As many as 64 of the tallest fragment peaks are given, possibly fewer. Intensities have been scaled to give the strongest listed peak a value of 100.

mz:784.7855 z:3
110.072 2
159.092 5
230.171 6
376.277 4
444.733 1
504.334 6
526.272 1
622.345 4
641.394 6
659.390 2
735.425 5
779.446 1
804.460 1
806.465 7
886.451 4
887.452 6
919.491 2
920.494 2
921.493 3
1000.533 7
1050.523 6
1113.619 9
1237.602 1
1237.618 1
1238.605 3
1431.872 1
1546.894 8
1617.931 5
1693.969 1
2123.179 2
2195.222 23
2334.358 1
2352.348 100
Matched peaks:
mz,ion
230.171,intact tag
376.277,y1
622.345,b4
641.394,y4-H2O
659.390,y4
735.425,b5
806.465,y5
921.493,y6
1050.523,y7
1431.872,b9
1546.894,b10
1617.931,y10
1693.969,b11
2352.348,precursor
Ranked matches:
1. [TMT6plex]-STGFIPIK[TMT6plex]EDFGPEK[TMT6plex] [very high]
Modifications: a TMT 6/10/11-plex tag on the N-terminus, a TMT 6/10/11-plex tag on K8 and a TMT 6/10/11-plex tag on K15
Chemical formula: C101[13C]12H177N20[15N]3O30
Precursor error: +0.1 ppm
Intensity explained: 67%
Source protein: Microtubule-associated protein 1B (Map1b, P14873)
Taxon: Mus musculus
Order not shown by the fragments: S1-F4, P6-K8, G12-E14

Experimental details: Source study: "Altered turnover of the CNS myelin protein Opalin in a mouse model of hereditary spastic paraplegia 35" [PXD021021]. Taxon: Mus musculus. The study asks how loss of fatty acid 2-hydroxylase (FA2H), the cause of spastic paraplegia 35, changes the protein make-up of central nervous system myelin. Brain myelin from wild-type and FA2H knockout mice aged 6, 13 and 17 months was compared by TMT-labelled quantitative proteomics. Conditions of this sample: material: brain myelin; mixed conditions: wild type and FA2H knockout at 6, 13 and 17 months. For digestion, trypsin was used. Analysis was carried out on LTQ Orbitrap Velos. The peak lists were processed by MaxQuant, which moves fragments of known charge to their 1+ m/z.